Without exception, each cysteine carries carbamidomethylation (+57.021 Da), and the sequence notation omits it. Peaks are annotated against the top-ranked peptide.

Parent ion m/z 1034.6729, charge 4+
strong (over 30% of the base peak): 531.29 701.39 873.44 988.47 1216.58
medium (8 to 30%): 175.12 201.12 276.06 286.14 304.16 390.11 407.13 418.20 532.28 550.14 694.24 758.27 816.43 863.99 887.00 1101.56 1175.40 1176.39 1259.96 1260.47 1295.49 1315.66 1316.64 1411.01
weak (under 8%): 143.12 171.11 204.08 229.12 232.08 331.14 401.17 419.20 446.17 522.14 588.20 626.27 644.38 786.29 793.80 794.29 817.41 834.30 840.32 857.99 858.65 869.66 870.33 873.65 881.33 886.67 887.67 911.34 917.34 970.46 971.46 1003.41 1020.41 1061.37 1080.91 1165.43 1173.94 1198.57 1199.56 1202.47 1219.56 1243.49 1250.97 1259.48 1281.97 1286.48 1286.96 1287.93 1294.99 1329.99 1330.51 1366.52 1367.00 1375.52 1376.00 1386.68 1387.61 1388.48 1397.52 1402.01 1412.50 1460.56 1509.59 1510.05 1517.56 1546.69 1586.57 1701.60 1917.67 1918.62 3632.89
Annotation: y1 +R 175.12; y2 +E 304.16; y3 +N 418.20; y4 +L 531.29; y5 +I 644.38; y6 +G 701.39; y7 +D 816.43; y8 +G 873.44; y9 +D 988.47; y10 +I 1101.56; y11 +D 1216.58; y12 +V 1315.66; y13 +A 1386.68; y14 +C 1546.69; b2 +CD 276.06; b3 +N 390.11; b4 +C 550.14; b8 1061.37; b9 +N 1175.40; b9^2+ 588.20; b11^2+ +PD 694.24; b12^2+ +Q 758.27; b13 +A 1586.57; b13^2+ 793.80; b14 +D 1701.60; b16 +TD 1917.67; b18^2+ +KN[+0.9840] 1080.91; b20^2+ +GE 1173.94; b21^2+ +G 1202.47; b22^2+ +D 1259.96; b22^3+ 840.32; b23^2+ +A 1295.49; b23^3+ 863.99; b24^2+ +C 1375.52; b24^3+ 917.34; b25^2+ +A 1411.01; b26^2+ +V 1460.56; y3-NH3 401.17; y9-H2O 970.46; y9-NH3 971.46; y11-H2O 1198.57; y11-NH3 1199.56; b20-NH3^2+ 1165.43; b22-H2O^2+ 1250.97; b23-H2O^2+ 1286.48; b23-NH3^2+ 1286.96; b24-NH3^2+ 1367.00; b25-H2O^2+ 1402.01; a4 522.14; internal-AV-CO 143.12; internal-AV 171.11; internal-DI-CO 201.12; internal-DI 229.12; internal-AC 232.08; internal-AVD 286.14; internal-CAV 331.14; internal-CAVD 446.17; internal-PYNHN 626.27
Hits: {"CDNCPYNHNPDQADTDKN[+0.9840]GEGDACAVDIDGDGILNER": 0.90}
Formula: C163H247N51O70S3
Calculated mass: 4134.6498 Da
Error: +3.1 ppm
Share of listed intensity explained: 75%
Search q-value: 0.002
Source protein: Thrombospondin-1 (Thbs1, P35441)
Residues: 774-810
Species: Mus musculus
Order not shown by the fragments: C1-D2, P5-H8, P10-D11, T15-D16, K17-N18, G19-E20

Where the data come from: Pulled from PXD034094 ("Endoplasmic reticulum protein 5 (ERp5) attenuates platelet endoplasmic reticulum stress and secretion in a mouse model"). Material from Mus musculus was analysed. Sample conditions: genotype: wild type; material: platelet releasate; treatment: thrombin 0.5 U/ml; time: 5 min; sex: male. Digested with trypsin. How were the spectra acquired? On Q Exactive HF, using HCD.